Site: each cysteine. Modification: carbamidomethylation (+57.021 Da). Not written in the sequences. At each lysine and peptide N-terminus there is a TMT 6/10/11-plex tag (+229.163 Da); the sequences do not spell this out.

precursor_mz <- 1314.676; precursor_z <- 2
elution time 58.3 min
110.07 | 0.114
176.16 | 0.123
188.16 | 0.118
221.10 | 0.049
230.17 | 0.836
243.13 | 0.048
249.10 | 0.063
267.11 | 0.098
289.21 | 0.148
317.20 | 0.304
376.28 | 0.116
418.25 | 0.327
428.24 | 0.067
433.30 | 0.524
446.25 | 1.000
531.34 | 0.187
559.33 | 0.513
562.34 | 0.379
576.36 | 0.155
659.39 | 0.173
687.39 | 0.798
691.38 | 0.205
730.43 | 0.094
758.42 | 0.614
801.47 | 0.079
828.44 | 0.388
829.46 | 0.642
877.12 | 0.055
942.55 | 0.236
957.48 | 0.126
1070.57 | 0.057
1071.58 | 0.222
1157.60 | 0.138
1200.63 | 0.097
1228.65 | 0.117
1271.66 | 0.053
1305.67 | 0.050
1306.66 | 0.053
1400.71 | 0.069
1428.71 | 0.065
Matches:
1. SELQAALEEAEASLEHEEGK | 0.99
Modified residues: only the fixed ones; Theoretical neutral mass: 2627.3332 Da; Bonds covered: 19 of 19; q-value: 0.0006; From protein: Myosin-1 (Myh1, Q5SX40); Residues: 1545-1564; Protein's organism: Mus musculus; Order not fixed by the main ion series: none
Labelled peaks:
110.07 | 0.114 (imm. H)
176.16 | 0.123 (?)
188.16 | 0.118 (?)
221.10 | 0.049 (?)
230.17 | 0.836 (cleaved tag)
243.13 | 0.048 (internal EL)
249.10 | 0.063 (internal EH-18)
267.11 | 0.098 (internal EH)
289.21 | 0.148 (a_1)
317.20 | 0.304 (b_1)
376.28 | 0.116 (y_1)
418.25 | 0.327 (a_2)
428.24 | 0.067 (b_2-18)
433.30 | 0.524 (y_2)
446.25 | 1.000 (b_2)
531.34 | 0.187 (a_3)
559.33 | 0.513 (b_3)
562.34 | 0.379 (y_3)
576.36 | 0.155 (?)
659.39 | 0.173 (a_4)
687.39 | 0.798 (b_4)
691.38 | 0.205 (y_4)
730.43 | 0.094 (a_5)
758.42 | 0.614 (b_5)
801.47 | 0.079 (a_6)
828.44 | 0.388 (y_5)
829.46 | 0.642 (b_6)
877.12 | 0.055 (?)
942.55 | 0.236 (b_7)
957.48 | 0.126 (y_6)
1070.57 | 0.057 (y_7)
1071.58 | 0.222 (b_8)
1157.60 | 0.138 (y_8)
1200.63 | 0.097 (b_9)
1228.65 | 0.117 (y_9)
1271.66 | 0.053 (b_10)
1305.67 | 0.050 (precursor-18(2+))
1306.66 | 0.053 (?)
1400.71 | 0.069 (b_11)
1428.71 | 0.065 (y_11)

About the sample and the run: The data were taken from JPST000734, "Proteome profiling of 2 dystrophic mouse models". Sample origin: Mus musculus. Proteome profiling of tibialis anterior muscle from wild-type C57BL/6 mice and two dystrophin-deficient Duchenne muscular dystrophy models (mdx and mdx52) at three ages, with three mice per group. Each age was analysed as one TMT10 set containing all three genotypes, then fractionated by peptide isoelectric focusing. The sample: strain: C57BL/6 background; material: tibialis anterior muscle; health: mixed: healthy and Duchenne muscular dystrophy models; time: 16 weeks of age; multiplexed genotypes: wild type, mdx, mdx52 (3 mice each); fraction: IEF fraction 24. Digestion of the proteins employed trypsin. The fragmentation method was HCD, and the measurements were made on Q Exactive.